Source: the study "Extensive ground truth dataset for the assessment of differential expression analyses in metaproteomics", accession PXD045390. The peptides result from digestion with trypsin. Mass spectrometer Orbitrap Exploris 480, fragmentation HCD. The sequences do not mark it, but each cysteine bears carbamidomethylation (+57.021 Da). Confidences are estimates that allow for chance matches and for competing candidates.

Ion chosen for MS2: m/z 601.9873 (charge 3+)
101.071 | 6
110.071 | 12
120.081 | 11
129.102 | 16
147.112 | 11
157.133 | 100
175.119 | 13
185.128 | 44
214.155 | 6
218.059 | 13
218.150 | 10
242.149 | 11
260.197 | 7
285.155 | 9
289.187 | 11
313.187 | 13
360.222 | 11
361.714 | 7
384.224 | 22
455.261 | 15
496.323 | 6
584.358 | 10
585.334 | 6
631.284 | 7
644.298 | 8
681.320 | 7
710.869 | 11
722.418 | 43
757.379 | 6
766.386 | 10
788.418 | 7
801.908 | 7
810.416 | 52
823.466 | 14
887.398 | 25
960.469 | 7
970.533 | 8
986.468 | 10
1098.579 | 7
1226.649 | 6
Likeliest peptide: ALAQGHQQFTPEHVLK
Confidence in the match: 0.99
Close rivals: none
Mods: none | Molecular formula: C81H126N24O23 | Theoretical neutral mass: 1802.9428 Da | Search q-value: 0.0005 | Measured neutral mass: 1802.940 Da | Order taken from the database: A1-L2, A3-Q4, G5-H6, H13-V14
Peak identities: 101.071 [imm(Q)], 110.071 [imm(H)], 120.081 [imm(F)], 129.102 [y1-H2O], 147.112 [y1], 157.133 [a2], 185.128 [b2], 260.197 [y2], 313.187 [y5(2+)], 361.714 [y6(2+)], 384.224 [b4], 496.323 [y4], 710.869 [y12(2+)], 722.418 [y6], 766.386 [y13-NH3(2+)], 801.908 [y14-NH3(2+)], 810.416 [y14(2+)], 823.466 [y7], 970.533 [y8], 1226.649 [y10]